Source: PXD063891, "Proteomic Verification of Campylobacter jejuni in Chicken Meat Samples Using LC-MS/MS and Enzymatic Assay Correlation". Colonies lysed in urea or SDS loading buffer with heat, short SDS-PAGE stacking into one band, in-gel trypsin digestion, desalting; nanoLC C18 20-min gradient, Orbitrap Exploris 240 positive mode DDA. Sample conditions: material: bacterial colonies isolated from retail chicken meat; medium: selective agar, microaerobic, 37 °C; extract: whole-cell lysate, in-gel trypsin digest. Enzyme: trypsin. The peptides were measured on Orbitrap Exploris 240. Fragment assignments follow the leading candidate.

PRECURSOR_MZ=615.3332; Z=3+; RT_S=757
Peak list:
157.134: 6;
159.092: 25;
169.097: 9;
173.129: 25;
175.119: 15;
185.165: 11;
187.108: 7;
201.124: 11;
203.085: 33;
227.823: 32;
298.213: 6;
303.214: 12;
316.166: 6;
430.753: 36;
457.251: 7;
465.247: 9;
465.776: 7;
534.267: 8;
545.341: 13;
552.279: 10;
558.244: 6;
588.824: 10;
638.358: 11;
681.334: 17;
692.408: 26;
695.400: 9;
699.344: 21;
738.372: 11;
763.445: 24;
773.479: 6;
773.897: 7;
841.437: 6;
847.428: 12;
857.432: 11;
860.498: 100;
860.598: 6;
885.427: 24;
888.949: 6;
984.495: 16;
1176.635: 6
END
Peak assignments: {"860.498": "y(7)", "430.753": "y(7)(2+)", "692.408": "y(5)", "159.092": "imm. W", "763.445": "y(6)", "885.427": "b(7)", "699.344": "b(6)", "681.334": "b(6)-18", "984.495": "b(8)", "175.119": "y(1)", "545.341": "y(4)", "303.214": "y(2)", "857.432": "a(7)", "552.279": "b(5)", "465.247": "b(4)", "169.097": "int(PA)", "534.267": "b(5)-18", "187.108": "a(2)", "558.244": "int(HSFW)", "316.166": "int(PAF)"}
ID: DVIHSFWVPAFLEKR (99%)
PTMs: none; Molecular formula: C89H130N22O21; Theoretical neutral mass: 1842.9781 Da; Share of listed intensity explained: 64%; Backbone bonds with an ion: 10 of 14; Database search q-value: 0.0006; Measured neutral mass: 1842.978 Da; Order not shown by the fragments: D1-H4, L12-E13